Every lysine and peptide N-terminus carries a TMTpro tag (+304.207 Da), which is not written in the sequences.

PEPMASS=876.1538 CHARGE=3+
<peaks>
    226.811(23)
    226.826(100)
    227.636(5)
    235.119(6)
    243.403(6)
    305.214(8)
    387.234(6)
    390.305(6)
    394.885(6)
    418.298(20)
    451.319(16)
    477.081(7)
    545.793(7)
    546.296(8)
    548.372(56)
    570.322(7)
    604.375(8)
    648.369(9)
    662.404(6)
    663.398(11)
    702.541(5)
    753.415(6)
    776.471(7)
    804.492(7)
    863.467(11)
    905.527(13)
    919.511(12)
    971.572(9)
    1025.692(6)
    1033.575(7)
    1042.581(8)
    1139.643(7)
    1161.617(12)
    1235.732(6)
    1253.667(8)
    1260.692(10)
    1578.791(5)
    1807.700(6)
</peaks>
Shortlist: {"IWSLN[+0.9840]NGAVLNPHEIDPK": 0.60, "IWSLNN[+0.9840]GAVLNPHEIDPK": 0.35}
The doubt is over which residue is modified.
Source protein: Putative signal peptide protein containing LysM motif (Bd2473, Q6MKC8)
Protein positions: 174-191
Organism: Bdellovibrio bacteriovorus
Neutral mass: 2625.440 Da
Peak assignments (first sequence): y1 = 451.319, y2 = 548.372, y3 = 663.398, y4 = 776.471, y5 = 905.527, y6 = 1042.581, y7 = 1139.643, y7++ = 570.322, y8 = 1253.667, b1 = 418.298, b2 = 604.375, b4 = 804.492, b5 = 919.511, b6 = 1033.575, b8 = 1161.617, b9 = 1260.692, a1 = 390.305, int. PH = 235.119, cleaved tag = 305.214

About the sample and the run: Protein cleavage by trypsin. MS used: Orbitrap Fusion Lumos.